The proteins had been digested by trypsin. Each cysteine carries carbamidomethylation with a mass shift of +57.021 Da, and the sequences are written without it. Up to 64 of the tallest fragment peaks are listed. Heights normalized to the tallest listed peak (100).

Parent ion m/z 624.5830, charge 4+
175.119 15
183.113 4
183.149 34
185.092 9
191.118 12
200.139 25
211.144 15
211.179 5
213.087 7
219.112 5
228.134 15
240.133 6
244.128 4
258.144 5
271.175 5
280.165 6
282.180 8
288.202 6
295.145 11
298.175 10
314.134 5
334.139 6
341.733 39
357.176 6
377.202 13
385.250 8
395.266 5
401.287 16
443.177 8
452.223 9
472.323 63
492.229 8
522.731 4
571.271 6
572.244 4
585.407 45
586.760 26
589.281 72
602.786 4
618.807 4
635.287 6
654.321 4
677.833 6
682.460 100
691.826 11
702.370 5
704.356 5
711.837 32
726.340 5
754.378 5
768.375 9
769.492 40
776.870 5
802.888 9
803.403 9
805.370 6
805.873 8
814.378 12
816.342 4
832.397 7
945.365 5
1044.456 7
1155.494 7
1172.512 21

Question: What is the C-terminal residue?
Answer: Arginine, i.e. R.

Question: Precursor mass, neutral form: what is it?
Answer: A neutral mass of 2494.303 Da follows from (m/z − 1.00728) × 4.

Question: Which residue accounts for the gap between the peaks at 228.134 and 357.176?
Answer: Delta = 129.042; match: glutamate (E) (residue mass 129.043).

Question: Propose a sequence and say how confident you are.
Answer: NLEKCDHFQPISTGVSPLALIR
Confidence in the match: confident, 99%

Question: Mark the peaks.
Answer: 175.119 -> y1+, 183.149 -> internal PI-CO, 185.092 -> internal SP, 200.139 -> a2+, 211.144 -> internal PI, 228.134 -> b2+, 240.133 -> internal EK-H2O, 244.128 -> internal GVS, 258.144 -> internal EK, 271.175 -> y2-NH3+, 280.165 -> internal PIS-H2O, 282.180 -> internal PLA, 288.202 -> y2+, 298.175 -> internal PIS, 341.733 -> y6++, 357.176 -> b3+, 385.250 -> y7++, 395.266 -> internal PLAL, 401.287 -> y3+, 472.323 -> y4+, 522.731 -> b8++, 585.407 -> y5+, 586.760 -> b9++, 635.287 -> b10++, 682.460 -> y6+, 691.826 -> b11++, 726.340 -> b12-H2O++, 769.492 -> y7+, 776.870 -> b13-H2O++, 805.370 -> b14-H2O++, 805.873 -> b14-NH3++, 814.378 -> b14++, 1044.456 -> b8+, 1155.494 -> b9-NH3+, 1172.512 -> b9+

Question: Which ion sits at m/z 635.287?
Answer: For m/z 635.287, the assignment is b10++: the first 10 residues (NLEKCDHFQP), charge 2+.